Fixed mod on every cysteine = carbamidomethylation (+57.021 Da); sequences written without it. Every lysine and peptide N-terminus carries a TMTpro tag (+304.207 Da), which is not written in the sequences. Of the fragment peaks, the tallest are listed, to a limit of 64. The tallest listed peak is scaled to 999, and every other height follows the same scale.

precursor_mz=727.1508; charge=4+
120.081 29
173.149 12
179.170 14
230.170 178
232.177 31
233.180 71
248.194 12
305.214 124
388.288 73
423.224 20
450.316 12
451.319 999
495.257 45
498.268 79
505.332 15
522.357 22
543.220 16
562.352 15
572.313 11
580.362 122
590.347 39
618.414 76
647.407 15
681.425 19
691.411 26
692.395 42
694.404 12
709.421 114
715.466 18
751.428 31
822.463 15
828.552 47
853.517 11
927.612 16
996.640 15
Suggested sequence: LSIPLVSLDVPSGWDAEAGGDAK
Conf.: 90%
Modified residues: only the fixed ones
Formula: C118[13C]14H211N27[15N]4O41
Calculated mass: 2904.5730 Da
Share of listed intensity explained: 59%
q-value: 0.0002
Source protein: YjeF N-terminal domain containing 3 (Yjefn3, F1M695)
Location: 202-224
Organism: Rattus norvegicus
Residues whose order the peaks leave open: L1-S2, S7-E17, G20-D21
Ions assigned: [(305.21, "tag ion"), (451.32, "y1"), (505.33, "b2"), (522.36, "y2"), (543.22, "internal PSGWD"), (618.41, "b3"), (694.40, "y4"), (715.47, "b4"), (751.43, "y5"), (822.46, "y6"), (828.55, "b5"), (927.61, "b6"), (996.64, "b7-H2O")]

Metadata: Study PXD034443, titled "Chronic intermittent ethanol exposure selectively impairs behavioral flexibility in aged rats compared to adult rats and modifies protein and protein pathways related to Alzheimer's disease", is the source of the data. The sample was prepared from Rattus norvegicus. Experimental condition: material: hippocampus; time: young adult (8 weeks old at start); tmt mix: ethanol gavage and water gavage rats; fraction: 9. Proteolysis was carried out with trypsin. Recorded on Q Exactive HF.